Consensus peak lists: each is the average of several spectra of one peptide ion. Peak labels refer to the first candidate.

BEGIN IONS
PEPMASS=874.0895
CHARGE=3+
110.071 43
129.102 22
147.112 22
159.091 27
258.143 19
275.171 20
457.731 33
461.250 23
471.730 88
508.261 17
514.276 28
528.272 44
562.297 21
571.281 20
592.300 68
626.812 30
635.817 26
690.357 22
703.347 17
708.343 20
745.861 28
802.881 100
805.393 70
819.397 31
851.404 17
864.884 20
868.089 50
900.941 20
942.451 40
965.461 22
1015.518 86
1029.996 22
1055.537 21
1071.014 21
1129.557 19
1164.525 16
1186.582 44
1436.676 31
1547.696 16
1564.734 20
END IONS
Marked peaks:
110.071 imm. H
129.102 y1-H2O
147.112 y1
159.091 imm. W
258.143 y2-NH3
275.171 y2
461.250 y3
471.730 b8 2+
508.261 y8 2+
528.272 b9 2+
562.297 y4
571.281 b5
592.300 b10 2+
626.812 b11-H2O 2+
635.817 b11 2+
690.357 y5
708.343 b12-H2O 2+
745.861 b13 2+
805.393 b7
819.397 y6
868.089 precursor-H2O 3+
942.451 b8
1015.518 y8
1055.537 b9
1547.696 y13-H2O
Sequence: DEGLRPHHIQSYGN[+0.9840]PVEQTWQK
Probability correct: 99%
Other possibilities: -
Molecular formula: C115H170N34O37
Intensity explained: 67%
Protein's organism: Escherichia coli

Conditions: Sample organism: Escherichia coli. Ion dissociation was performed by HCD.